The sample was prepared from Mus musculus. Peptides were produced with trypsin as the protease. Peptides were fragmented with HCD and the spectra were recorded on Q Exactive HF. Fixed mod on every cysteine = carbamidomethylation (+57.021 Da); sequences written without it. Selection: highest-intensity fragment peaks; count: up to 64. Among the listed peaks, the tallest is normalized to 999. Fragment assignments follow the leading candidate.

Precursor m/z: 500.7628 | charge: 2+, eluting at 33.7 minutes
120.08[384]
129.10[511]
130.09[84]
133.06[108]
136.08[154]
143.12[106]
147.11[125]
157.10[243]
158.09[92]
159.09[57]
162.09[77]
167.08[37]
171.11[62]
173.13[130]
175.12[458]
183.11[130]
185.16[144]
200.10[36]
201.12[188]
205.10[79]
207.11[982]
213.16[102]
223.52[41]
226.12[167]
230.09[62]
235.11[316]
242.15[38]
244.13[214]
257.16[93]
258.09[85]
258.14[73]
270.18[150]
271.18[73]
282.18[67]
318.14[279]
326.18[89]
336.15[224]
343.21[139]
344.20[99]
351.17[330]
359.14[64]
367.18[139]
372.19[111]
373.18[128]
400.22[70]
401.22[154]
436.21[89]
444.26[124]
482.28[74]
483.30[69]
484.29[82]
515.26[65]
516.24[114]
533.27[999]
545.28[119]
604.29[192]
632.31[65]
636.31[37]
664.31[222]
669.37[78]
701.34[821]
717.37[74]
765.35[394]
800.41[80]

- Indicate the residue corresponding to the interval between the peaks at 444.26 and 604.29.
  For a gap of 160.03, the match is cysteine (C) with carbamidomethylation, with residue mass 160.03.

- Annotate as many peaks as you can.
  {"y1": 175.12, "y3": 343.21, "y4": 444.26, "y5": 604.29, "y6": 701.34, "y6 2+": 351.17, "y7": 800.41, "b2": 201.12, "y1-NH3": 158.09, "y3-NH3": 326.18, "b2-H2O": 183.11, "b3-H2O": 282.18, "a2": 173.13, "internal PCT": 359.14}

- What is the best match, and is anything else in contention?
  LSVPCTPAR, 99%

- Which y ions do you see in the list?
  y1, y3, y4, y5, y6 and y7.